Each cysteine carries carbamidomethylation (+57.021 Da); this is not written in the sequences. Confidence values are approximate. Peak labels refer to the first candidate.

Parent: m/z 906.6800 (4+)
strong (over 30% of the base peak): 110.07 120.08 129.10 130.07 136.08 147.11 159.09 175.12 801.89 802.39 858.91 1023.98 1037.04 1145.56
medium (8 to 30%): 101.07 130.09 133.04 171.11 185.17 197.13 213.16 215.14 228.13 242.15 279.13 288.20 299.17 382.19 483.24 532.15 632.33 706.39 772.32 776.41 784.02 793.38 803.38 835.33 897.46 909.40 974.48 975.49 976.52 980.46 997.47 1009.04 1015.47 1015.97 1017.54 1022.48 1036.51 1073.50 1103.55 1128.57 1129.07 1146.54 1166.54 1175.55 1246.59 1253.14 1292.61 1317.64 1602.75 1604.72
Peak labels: [(175.12, "y1"), (288.20, "y2"), (706.39, "y6"), (974.48, "y8"), (1145.56, "y10"), (1246.59, "y11"), (1317.64, "y12"), (1602.75, "y15"), (801.89, "y15++"), (858.91, "y16++"), (980.46, "y18++"), (1023.98, "y19++"), (1073.50, "y20++"), (1166.54, "y21++"), (1015.47, "y27+++"), (382.19, "b3"), (483.24, "b4"), (776.41, "b7"), (1017.54, "b9"), (1292.61, "b11"), (793.38, "y15-NH3++"), (185.17, "internal-VL-CO"), (197.13, "internal-PV"), (213.16, "internal-VL"), (242.15, "internal-LQ"), (101.07, "immonium Q"), (110.07, "immonium H"), (133.04, "immonium C(cam)"), (159.09, "immonium W"), (802.39, "y15++ iso1"), (975.49, "y8 iso1")]
Rank 1: MLHTPPVLQN(+0.98)CWVSGWNPTSATGNHMTMSVLR (fair); else MLHTPPVLQ(+0.98)NCWVSGWNPTSATGNHMTMSVLR (speculative)
The peaks do not settle the modification site.
From protein: Inactive serine protease 54 (PRSS54, Q6PEW0)
Taxon: Homo sapiens

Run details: Sample organism: Homo sapiens. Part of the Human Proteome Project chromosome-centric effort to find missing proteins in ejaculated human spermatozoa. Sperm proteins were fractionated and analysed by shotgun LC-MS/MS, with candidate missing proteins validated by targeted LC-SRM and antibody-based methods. Sample conditions: material: ejaculated spermatozoa. Protein digestion was performed with trypsin. Precursors were fragmented using HCD.